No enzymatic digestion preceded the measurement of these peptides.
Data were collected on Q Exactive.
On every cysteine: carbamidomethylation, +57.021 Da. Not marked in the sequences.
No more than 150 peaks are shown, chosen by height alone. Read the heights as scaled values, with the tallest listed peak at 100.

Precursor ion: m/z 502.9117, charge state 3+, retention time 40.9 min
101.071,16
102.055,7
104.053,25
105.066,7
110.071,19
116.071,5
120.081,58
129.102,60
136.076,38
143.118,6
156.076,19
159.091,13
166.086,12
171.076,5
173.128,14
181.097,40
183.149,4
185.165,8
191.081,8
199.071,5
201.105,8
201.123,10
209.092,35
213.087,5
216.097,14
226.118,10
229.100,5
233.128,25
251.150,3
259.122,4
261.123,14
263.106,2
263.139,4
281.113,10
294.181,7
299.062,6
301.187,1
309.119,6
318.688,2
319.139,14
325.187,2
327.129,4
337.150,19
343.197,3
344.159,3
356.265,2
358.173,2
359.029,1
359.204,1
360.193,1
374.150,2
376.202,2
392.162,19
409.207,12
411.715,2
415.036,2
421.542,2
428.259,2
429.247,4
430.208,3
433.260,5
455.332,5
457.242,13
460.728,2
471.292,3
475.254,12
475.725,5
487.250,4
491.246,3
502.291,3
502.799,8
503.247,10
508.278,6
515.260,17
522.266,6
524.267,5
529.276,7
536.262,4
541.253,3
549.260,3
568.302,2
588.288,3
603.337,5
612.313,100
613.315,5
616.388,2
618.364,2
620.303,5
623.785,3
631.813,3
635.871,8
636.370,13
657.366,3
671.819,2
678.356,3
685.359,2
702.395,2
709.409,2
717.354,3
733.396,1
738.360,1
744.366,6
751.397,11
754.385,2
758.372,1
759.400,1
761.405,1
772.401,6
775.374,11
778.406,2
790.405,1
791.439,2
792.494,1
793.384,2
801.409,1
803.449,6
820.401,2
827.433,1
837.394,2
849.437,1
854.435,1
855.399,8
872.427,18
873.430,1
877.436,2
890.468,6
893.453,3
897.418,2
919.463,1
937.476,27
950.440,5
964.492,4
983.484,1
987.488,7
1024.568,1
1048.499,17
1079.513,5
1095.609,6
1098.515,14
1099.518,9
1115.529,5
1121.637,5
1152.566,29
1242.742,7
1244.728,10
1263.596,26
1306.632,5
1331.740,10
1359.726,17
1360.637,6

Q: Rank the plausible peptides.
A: EPQSQWDKVKDF, probability 0.99

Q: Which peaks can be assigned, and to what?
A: 166.086 [y1] | 281.113 [y2] | 409.207 [y3] | 508.278 [y4] | 636.370 [y5] | 318.688 [y5(2+)] | 751.397 [y6] | 376.202 [y6(2+)] | 937.476 [y7] | 1152.566 [y9] | 1098.515 [b9] | 491.246 [y4-NH3] | 618.364 [y5-H2O] | 919.463 [y7-H2O] | 460.728 [y7-NH3(2+)] | 1048.499 [y8-NH3] | 524.267 [y8-H2O(2+)] | 1263.596 [y10-NH3] | 631.813 [y10-H2O(2+)] | 209.092 [b2-H2O] | 337.150 [b3-H2O] | 541.253 [b9-NH3(2+)] | 102.055 [a1] | 343.197 [internal-DKV] | 344.159 [internal-QSQ] | 356.265 [internal-KVK] | 430.208 [internal-WDK] | 471.292 [internal-DKVK] | 529.276 [internal-WDKV] | 101.071 [imm. Q] | 120.081 [imm. F] | 159.091 [imm. W] | 1099.518 [b9 M+1]

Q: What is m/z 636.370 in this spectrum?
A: The signal at m/z 636.370 corresponds to y5, namely the last 5 residues (KVKDF), charge 1+.